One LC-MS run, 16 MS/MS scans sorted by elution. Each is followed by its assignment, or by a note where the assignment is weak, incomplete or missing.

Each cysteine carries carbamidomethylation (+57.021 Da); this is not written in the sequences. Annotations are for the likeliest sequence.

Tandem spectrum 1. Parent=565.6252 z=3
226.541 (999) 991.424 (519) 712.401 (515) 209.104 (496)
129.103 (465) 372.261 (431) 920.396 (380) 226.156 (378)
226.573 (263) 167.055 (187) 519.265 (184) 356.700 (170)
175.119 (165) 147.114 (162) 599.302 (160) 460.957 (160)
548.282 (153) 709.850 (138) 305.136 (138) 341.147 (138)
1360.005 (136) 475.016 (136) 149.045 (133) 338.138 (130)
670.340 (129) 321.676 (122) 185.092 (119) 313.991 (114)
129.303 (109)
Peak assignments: y1 +K = 147.114, y3 +PK = 372.261, y7 = 712.401, y7^2 = 356.700, b5 = 599.302, b6 +A = 670.340, y1-H2O = 129.103, int(PAGD) = 341.147
Call: AYHNIAQNAPAGDPKK - 0.90
Intensity explained: 30% | Order taken from the database: A1-I5, Q7-A9, P10-D13, P14-K15

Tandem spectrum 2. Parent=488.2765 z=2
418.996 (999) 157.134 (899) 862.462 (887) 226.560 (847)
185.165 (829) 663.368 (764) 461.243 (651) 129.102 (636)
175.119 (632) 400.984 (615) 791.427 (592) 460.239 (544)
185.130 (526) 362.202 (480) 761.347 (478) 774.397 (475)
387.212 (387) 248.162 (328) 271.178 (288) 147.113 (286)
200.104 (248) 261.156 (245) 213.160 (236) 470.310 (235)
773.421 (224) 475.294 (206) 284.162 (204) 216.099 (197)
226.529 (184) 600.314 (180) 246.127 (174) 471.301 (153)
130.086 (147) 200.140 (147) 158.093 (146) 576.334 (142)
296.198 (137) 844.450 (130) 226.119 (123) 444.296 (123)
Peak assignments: y1 +K = 147.113, y2 +N = 261.156, y3 +T = 362.202, y4 +L = 475.294, y5 +T = 576.334, y6 +S = 663.368, y7 +Q = 791.427, y8 +A = 862.462, b2 +IA = 185.130, y1-H2O = 129.102, y1-NH3 = 130.086, y7-H2O = 773.421, y7-NH3 = 774.397, y7-H2O^2 = 387.212, y8-H2O = 844.450, a2 = 157.134, int(AQ) = 200.104, int(QS) = 216.099
Call: IAQSTLTNK - 0.99
Intensity explained: 48% | Order taken from the database: none

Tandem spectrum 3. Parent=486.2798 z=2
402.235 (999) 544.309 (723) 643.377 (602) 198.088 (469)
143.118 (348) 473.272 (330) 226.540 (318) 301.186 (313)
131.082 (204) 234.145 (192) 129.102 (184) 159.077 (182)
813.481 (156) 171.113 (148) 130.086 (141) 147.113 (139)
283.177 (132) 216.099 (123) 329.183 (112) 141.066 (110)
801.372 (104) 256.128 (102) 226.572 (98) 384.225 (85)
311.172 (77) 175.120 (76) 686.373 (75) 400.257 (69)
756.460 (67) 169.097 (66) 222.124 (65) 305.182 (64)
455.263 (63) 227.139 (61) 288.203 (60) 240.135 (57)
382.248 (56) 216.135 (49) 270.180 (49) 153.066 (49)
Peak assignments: y1 +K = 147.113, y2 +S = 234.145, y3 +A = 305.182, y4 +P = 402.235, y5 +A = 473.272, y6 +A = 544.309, y7 +V = 643.377, y8 +L = 756.460, y9 +G = 813.481, b2 +GT = 159.077, b3 +G = 216.099, b4 +L = 329.183, y1-H2O = 129.102, y1-NH3 = 130.086, y2-H2O = 216.135, y4-H2O = 384.225, y5-H2O = 455.263, b2-H2O = 141.066, b3-H2O = 198.088, b4-H2O = 311.172, a2 = 131.082, a4 = 301.186, int(GL-CO) = 143.118, int(AP) = 169.097, int(GL) = 171.113, int(AAP) = 240.135, int(PAS) = 256.128, int(GLV) = 270.180
Call: GTGLVAAPASK - 0.99
Intensity explained: 84% | Order taken from the database: G1-T2

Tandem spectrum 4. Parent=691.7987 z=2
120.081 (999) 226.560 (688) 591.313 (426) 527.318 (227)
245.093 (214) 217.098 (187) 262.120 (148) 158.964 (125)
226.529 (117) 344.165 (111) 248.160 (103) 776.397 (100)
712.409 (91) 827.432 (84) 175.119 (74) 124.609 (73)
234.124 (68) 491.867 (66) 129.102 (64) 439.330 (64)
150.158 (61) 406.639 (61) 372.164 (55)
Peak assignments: y2 +TK = 248.160, y5 +PM[Oxidation]V = 591.313, y7 +GQ = 776.397, b2 +FN = 262.120, y1-H2O = 129.102, y5-CH4SO = 527.318, b2-NH3 = 245.093, a2 = 234.124, int(PM[Oxidation]V) = 344.165, Imm-F = 120.081
Call: FNDDDGQPM[Oxidation]VTK - 0.90
Intensity explained: 58% | Order taken from the database: F1-N2, G6-Q7, P8-V10, T11-K12

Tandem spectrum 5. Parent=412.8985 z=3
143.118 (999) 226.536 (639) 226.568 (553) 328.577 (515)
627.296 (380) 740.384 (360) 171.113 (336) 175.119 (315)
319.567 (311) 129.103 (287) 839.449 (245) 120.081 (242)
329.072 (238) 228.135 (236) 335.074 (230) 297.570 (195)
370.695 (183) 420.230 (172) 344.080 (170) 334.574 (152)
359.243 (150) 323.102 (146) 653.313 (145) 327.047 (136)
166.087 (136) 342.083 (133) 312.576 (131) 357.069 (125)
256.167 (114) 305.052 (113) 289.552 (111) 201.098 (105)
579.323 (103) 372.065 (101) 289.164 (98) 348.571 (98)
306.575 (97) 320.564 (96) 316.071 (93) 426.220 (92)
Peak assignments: y1 +R = 175.119, y3 +GG = 289.164, y4 +H = 426.220, y6 +SN = 627.296, y7 +L = 740.384, y7^2 = 370.695, y8 +V = 839.449, y8^2 = 420.230, b2 +GL = 171.113, a2 = 143.118, int(AGV) = 228.135, int(GVV) = 256.167
Call: GLAGVVLSNHGGR - 0.99
Intensity explained: 39% | Order taken from the database: G1-L2, A3-V5, S8-N9

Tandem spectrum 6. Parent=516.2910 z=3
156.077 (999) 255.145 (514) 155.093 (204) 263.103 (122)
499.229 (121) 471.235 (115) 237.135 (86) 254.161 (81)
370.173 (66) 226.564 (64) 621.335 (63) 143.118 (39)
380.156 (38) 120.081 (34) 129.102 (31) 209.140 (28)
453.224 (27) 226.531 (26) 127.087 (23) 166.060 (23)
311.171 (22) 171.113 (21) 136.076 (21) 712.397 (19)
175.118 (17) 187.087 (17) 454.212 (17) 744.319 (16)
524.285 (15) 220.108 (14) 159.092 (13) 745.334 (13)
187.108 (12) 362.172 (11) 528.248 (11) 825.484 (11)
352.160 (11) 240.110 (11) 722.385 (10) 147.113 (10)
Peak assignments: y1 +R = 175.118, y4 +SYV = 524.285, y5 +P = 621.335, y5^2 = 311.171, y6 +T = 722.385, b2 +GL = 171.113, b8 = 712.397, b9 +I = 825.484, a2 = 143.118, Imm-Y = 136.076
Call: GLAGEKGVITPSYVR - 0.90
Intensity explained: 8% | Order taken from the database: G1-L2, A3-V8, S12-V14

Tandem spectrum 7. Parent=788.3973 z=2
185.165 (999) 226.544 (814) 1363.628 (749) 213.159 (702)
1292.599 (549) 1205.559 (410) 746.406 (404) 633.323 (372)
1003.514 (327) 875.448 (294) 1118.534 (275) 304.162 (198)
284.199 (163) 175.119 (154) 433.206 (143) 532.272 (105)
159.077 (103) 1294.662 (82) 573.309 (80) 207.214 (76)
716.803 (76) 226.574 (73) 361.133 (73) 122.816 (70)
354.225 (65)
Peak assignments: y1 +R = 175.119, y2 +E = 304.162, y3 +E = 433.206, y4 +V = 532.272, y5 +T = 633.323, y6 +L = 746.406, y7 +E = 875.448, y8 +Q = 1003.514, y9 +D = 1118.534, y10 +S = 1205.559, y11 +S = 1292.599, y12 +A = 1363.628, b2 +LV = 213.159, b3 +A = 284.199, a2 = 185.165, int(AS) = 159.077
Call: LVASSDQELTVEER - 0.99
Intensity explained: 81% | Order taken from the database: L1-V2

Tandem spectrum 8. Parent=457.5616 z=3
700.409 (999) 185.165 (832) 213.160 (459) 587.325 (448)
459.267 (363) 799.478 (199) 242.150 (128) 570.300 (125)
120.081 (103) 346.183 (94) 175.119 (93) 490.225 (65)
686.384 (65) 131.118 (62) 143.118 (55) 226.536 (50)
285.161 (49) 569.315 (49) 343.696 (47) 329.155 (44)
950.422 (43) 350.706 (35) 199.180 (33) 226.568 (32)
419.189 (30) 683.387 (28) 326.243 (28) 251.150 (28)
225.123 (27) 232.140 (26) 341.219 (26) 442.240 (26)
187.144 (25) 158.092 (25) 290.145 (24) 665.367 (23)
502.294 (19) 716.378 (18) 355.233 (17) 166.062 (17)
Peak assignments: y1 +R = 175.119, y2 +D = 290.145, y3 +E = 419.189, y4 +A = 490.225, y8 = 950.422, y1-NH3 = 158.092, b7-H2O = 716.378, a2 = 143.118, Imm-F = 120.081
Call: GLLHPDTFAEDR - 0.90
Intensity explained: 9% | Order taken from the database: G1-H4, P5-F8
Likely co-fragmented peptide: IVIQLNGR, charge 2, m/z 456.78; its peaks: b2 = 213.160, y2 = 232.140, b3 = 326.243, y3 = 346.183, y4 = 459.267, y5 = 587.325, y6 = 700.409, y7 = 799.478

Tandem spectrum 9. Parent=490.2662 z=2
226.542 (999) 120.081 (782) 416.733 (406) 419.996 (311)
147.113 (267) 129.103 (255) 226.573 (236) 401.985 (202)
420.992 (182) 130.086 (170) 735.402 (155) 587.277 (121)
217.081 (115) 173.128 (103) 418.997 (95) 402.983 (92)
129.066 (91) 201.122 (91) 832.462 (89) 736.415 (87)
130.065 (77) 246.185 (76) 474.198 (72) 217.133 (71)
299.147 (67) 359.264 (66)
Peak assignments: y1 +K = 147.113, y2 +V = 246.185, y3 +L = 359.264, y6 +DNF = 735.402, y7 +P = 832.462, y7^2 = 416.733, b4 = 474.198, y1-H2O = 129.103, y1-NH3 = 130.086, a2 = 217.133, Imm-F = 120.081
Call: FPDNFLVK - 0.99
Intensity explained: 46% | Order taken from the database: D3-N4

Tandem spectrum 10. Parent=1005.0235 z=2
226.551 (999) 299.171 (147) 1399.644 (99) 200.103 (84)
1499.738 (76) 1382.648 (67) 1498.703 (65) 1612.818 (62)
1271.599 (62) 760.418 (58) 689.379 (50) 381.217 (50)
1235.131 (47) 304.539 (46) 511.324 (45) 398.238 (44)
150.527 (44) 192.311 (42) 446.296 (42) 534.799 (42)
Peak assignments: y7 = 689.379, y8 +A = 760.418, y12 = 1271.599, y13 +Q = 1399.644, y14 +V = 1498.703, b2 +QA = 200.103, b3 +V = 299.171, b4 +V = 398.238, b5 +L = 511.324, b4-NH3 = 381.217
Call: QAVVLVQTCSYAGTGDVLK - 0.90
Intensity explained: 32% | Order taken from the database: Q1-A2, T8-Y11, G13-K19

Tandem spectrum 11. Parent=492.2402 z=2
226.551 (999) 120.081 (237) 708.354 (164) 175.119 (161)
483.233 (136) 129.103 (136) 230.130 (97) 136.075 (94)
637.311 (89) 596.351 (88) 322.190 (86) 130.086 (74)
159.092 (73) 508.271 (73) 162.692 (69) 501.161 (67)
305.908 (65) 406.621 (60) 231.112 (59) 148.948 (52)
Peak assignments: y1 +R = 175.119, y2 +F = 322.190, y3 +W = 508.271, y4 +E = 637.311, y5 +A = 708.354, precursor-H2O^2 = 483.233, Imm-F = 120.081, Imm-W = 159.092
Call: QFAEWFR - 0.99
Intensity explained: 35% | Order taken from the database: Q1-F2

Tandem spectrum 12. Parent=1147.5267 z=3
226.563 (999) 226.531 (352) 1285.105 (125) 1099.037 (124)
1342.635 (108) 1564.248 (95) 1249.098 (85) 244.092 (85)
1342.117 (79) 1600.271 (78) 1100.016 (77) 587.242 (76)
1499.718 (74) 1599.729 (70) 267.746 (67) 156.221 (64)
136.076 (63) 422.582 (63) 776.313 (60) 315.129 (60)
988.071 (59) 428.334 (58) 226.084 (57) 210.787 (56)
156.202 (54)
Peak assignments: y17^2 = 1099.037, y20^2 +GNE = 1249.098, y22^2 +DA = 1342.117, b2 +NE = 244.092, b3 +A = 315.129, b2-H2O = 226.084, Imm-Y = 136.076
Call: NEAGADSLDAGNEPWLNSDRDYTYQELLQR - 0.60

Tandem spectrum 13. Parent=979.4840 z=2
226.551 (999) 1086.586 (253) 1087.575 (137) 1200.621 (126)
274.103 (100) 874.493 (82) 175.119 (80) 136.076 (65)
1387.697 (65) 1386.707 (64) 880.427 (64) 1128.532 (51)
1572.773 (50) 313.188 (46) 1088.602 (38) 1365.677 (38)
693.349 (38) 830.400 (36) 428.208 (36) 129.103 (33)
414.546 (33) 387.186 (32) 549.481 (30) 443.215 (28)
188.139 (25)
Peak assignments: y1 +R = 175.119, y8 = 874.493, y10 +PD = 1086.586, y11 +N = 1200.621, y12 +W = 1386.707, b3 +TGD = 274.103, b4 +I = 387.186
Call: TGDIGQWNPDGTLSLIDR - 0.90
Intensity explained: 29% | Order taken from the database: T1-D3, G5-Q6, P9-D10, G11-D17

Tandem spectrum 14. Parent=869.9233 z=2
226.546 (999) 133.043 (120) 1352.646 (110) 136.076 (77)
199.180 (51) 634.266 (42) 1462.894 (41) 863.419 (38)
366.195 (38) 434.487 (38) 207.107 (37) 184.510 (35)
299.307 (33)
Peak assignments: y7 = 863.419, y12 = 1352.646, a2 = 199.180, Imm-C(cam) = 133.043
Call: LICPSTGFDIIEDMK - 0.60

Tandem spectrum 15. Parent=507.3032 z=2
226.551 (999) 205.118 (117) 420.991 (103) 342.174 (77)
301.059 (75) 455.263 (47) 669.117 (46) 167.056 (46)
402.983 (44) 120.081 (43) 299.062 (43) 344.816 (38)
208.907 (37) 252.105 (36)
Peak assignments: y2 +SV = 205.118, b3 +LNN = 342.174, b4 +L = 455.263
Call: LNNLLQLSV - 0.90
Intensity explained: 14% | Order taken from the database: L1-N3, L5-L7, S8-V9

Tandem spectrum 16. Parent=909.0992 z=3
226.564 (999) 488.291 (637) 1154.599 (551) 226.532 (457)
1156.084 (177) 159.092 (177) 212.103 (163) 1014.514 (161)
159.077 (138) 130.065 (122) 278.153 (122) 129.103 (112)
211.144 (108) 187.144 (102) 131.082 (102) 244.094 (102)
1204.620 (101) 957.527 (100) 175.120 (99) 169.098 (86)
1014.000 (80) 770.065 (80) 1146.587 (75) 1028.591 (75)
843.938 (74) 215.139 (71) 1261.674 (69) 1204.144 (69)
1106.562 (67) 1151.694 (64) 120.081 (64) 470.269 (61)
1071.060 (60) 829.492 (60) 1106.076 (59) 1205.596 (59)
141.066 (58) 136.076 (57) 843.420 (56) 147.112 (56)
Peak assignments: y1 +K = 147.112, y2 +M = 278.153, y4 +PL = 488.291, y7 +DLL = 829.492, y8 +Q = 957.527, y9 +A = 1028.591, b2 +AS = 159.077, y1-H2O = 129.103, y8-H2O^2 = 470.269, b2-H2O = 141.066, b3-H2O = 212.103, a2 = 131.082, Imm-F = 120.081, Imm-W = 159.092
Call: ASASDWDDFKTEGWTAQDLLPLMK - 0.45 / ASASDWDDFKTEGWTAQDLIPLMK - 0.45
I/L variants: identical fragment masses.

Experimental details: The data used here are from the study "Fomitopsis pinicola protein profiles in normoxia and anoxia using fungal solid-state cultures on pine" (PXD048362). The sample under study is from Fomitopsis pinicola. The proteins underwent trypsin digestion. MS/MS acquired on Orbitrap Exploris 480.